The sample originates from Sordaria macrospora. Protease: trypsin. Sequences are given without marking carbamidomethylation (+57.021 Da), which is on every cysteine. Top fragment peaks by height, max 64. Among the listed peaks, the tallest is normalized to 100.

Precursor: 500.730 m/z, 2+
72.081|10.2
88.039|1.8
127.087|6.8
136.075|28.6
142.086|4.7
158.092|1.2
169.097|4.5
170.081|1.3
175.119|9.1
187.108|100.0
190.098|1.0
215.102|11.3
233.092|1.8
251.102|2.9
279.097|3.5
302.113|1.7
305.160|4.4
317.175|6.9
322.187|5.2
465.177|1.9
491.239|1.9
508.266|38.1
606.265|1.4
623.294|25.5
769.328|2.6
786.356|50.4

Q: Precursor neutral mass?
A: Evaluating 2 × (m/z − 1.00728) gives 999.445 Da.

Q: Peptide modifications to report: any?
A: No, none.

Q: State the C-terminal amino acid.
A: Arginine, symbol R.

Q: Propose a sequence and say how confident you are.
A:
  DVYDWFR | 0.99

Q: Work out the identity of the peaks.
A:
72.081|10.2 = V immonium
88.039|1.8 = a1
127.087|6.8 = unassigned
136.075|28.6 = Y immonium
142.086|4.7 = unassigned
158.092|1.2 = y1-17
169.097|4.5 = unassigned
170.081|1.3 = unassigned
175.119|9.1 = y1
187.108|100.0 = a2
190.098|1.0 = unassigned
215.102|11.3 = b2
233.092|1.8 = unassigned
251.102|2.9 = YD-28 internal
279.097|3.5 = YD internal
302.113|1.7 = DW internal
305.160|4.4 = y2-17
317.175|6.9 = unassigned
322.187|5.2 = y2
465.177|1.9 = YDW internal
491.239|1.9 = y3-17
508.266|38.1 = y3
606.265|1.4 = y4-17
623.294|25.5 = y4
769.328|2.6 = y5-17
786.356|50.4 = y5

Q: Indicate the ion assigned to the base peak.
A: Identity of m/z 187.108: a2 - the first 2 residues (DV), charge 1+, minus CO.

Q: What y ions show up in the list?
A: y1, y2, y3, y4 and y5.

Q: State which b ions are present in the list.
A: b2.

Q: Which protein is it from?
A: methionine--tRNA ligase (SMACR_05195, A0A8S8ZUZ7), residues 93 to 99.